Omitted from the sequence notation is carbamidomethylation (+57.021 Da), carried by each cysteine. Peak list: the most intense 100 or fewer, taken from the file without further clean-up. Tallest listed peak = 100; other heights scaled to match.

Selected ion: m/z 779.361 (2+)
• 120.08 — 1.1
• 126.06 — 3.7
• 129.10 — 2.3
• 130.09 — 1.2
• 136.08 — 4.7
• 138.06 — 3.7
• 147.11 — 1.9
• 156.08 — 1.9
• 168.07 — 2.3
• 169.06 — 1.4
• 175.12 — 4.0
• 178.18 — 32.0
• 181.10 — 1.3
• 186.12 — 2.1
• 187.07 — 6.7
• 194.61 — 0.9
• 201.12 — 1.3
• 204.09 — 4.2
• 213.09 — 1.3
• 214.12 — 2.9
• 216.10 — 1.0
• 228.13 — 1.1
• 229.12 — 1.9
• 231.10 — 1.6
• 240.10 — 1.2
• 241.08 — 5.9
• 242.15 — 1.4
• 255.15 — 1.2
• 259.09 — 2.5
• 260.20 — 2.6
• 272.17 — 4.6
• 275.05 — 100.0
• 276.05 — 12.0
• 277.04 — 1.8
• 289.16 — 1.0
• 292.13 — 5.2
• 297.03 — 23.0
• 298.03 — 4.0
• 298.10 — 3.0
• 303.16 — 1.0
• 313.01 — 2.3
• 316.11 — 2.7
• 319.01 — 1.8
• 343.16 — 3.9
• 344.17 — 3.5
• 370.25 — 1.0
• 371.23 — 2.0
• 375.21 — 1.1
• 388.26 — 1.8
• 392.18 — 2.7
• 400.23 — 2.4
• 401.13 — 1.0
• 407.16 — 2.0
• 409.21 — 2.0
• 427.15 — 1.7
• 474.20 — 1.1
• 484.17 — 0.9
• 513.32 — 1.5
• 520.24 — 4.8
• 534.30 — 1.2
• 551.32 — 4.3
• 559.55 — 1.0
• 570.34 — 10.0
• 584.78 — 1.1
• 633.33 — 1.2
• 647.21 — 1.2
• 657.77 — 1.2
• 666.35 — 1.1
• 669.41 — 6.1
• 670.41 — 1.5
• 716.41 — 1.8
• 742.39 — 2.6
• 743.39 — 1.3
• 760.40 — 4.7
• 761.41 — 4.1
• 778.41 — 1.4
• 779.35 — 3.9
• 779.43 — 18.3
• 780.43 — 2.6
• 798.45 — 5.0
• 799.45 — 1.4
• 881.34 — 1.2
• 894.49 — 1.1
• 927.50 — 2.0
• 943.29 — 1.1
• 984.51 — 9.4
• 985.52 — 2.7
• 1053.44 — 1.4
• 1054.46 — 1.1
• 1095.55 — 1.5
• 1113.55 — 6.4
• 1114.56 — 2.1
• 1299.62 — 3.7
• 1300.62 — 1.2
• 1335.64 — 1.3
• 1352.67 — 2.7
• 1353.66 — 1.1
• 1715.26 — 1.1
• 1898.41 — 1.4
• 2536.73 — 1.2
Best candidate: EEGEEGEEVGLQPR
Confidence: 99%
Mods: none
Theoretical neutral mass: 1556.6954 Da
Bond coverage: 12 of 13
From protein: Capping protein-inhibiting regulator of actin dynamics (Cracd, Q5PR69)
Interpreted peaks: y(5) (570.34), y(9) (984.51), y(10) (1113.55), y(6) (669.41), b(2)-H2O (241.08), y(7) (798.45), y(2) (272.17), y(1) (175.12), p 2+ (779.35), y(12) (1299.62), b(3)-H2O (298.10), y(9) isotope (985.52), b(3) (316.11), b(2) (259.09), y(3) (400.23), y(10) isotope (1114.56), y(8) (927.50), b(4)-H2O (427.15), a(2) (231.10), y(6) isotope (670.41), y(10)-H2O (1095.55), y(4) (513.32), y(7) isotope (799.45), y(12) isotope (1300.62), y(2)-NH3 (255.15)

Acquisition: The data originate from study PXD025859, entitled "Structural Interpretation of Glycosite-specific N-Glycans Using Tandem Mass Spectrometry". Conditions of this sample: organism: Mus musculus; material: brain; treatment: fucosidase. The sample was digested using trypsin. Instrument and fragmentation method: Orbitrap Fusion Lumos, HCD.